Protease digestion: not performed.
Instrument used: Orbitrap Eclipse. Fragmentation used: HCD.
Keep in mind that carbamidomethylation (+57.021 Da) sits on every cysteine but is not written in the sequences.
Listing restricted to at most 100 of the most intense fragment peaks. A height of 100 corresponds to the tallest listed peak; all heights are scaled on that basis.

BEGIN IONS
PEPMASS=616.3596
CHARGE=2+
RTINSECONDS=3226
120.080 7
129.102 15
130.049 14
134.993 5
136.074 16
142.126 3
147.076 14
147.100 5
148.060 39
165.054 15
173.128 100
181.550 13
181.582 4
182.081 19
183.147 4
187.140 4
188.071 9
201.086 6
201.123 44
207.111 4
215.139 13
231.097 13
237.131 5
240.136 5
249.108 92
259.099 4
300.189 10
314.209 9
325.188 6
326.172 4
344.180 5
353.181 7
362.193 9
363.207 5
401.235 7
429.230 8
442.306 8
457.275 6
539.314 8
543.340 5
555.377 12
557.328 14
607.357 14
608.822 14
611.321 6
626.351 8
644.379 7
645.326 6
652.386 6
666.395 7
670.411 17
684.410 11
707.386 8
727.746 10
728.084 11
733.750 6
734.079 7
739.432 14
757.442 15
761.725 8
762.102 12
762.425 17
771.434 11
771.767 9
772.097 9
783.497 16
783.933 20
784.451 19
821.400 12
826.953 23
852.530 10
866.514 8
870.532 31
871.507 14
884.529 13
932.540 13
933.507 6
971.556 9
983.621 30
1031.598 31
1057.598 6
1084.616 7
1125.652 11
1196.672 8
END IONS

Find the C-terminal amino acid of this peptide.
Residue: glutamate (E).

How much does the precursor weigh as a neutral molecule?
In daltons, 1230.705, from (m/z − 1.00728) × 2.

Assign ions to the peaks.
148.06 → y(1) +E
249.11 → y(2) +T
362.19 → y(3) +L
932.54 → y(8)
1031.60 → y(9) +V
201.12 → b(2) +SI
300.19 → b(3) +V
429.23 → b(4) +E
557.33 → b(5) +K
757.44 → b(7) +SI
870.53 → b(8) +L
983.62 → b(9) +L
130.05 → y(1)-H2O
231.10 → y(2)-H2O
344.18 → y(3)-H2O
539.31 → b(5)-H2O
626.35 → b(6)-H2O
739.43 → b(7)-H2O
852.53 → b(8)-H2O
173.13 → a(2)
607.36 → prec-H2O++
215.14 → int(LT)
314.21 → int(SIL)

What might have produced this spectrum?
SIVEKSILLTE 99%

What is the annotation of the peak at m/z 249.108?
The m/z 249.108 peak is y(2), meaning the last 2 residues (TE), charge 1+.

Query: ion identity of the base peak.
m/z 173.128 is identified as a(2), representing the first 2 residues (SI), charge 1+, minus CO.

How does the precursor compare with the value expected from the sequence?
Since the calculated m/z is 616.3608, the error works out to -2.0 ppm.

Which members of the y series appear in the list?
y1, y2, y3, y8 and y9.